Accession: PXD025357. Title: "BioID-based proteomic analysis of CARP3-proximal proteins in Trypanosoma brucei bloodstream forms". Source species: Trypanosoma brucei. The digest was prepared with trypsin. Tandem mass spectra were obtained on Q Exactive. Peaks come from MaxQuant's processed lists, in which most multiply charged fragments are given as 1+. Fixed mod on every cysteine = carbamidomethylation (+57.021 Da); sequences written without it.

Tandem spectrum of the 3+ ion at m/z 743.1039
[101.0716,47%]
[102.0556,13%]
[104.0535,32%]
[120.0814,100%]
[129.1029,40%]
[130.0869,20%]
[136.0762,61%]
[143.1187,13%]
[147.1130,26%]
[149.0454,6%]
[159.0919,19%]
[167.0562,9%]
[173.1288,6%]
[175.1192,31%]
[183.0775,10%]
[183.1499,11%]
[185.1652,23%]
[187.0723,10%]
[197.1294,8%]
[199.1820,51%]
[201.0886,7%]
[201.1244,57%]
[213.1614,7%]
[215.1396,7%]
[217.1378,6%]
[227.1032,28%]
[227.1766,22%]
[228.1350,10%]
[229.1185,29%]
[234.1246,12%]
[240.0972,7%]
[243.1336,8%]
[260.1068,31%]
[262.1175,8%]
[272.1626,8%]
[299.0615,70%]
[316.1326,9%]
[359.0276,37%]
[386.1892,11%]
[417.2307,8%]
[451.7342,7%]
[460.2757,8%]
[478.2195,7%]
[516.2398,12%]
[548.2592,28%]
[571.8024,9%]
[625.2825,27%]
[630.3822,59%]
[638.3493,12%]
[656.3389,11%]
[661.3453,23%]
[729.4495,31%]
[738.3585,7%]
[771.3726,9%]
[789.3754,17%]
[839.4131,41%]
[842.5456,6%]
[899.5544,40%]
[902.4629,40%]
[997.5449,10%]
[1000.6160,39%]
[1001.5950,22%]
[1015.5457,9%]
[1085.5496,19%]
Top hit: IIPAM[+15.9949]VTTTALVTGLVGIEALK
Estimated probability: 0.90
Next best: none close
PTMs: oxidation on M5
Backbone bonds with an ion: 9 of 21
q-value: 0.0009
Protein match: Ubiquitin-activating enzyme E1, putative (Tb08.26A17.680, Q57XC5)
Species: Trypanosoma brucei
Observed mass: 2226.290 Da
Order taken from the database: P3-A10, L11-V12, G17-I18, E19-L21
Marked peaks:
y6: 630.3822
a2: 199.1820
y1-H2O: 129.1029
y9: 899.5544
y10: 1000.6160
immonium M: 104.0535
y7: 729.4495
y1: 147.1130
b2: 227.1766
y1-NH3: 130.0869
immonium E: 102.0556
b10-H2O: 997.5449
internal-PAM[+15.9949]: 316.1326
b10: 1015.5457
internal-TGL: 272.1626
y4: 460.2757
y8: 842.5456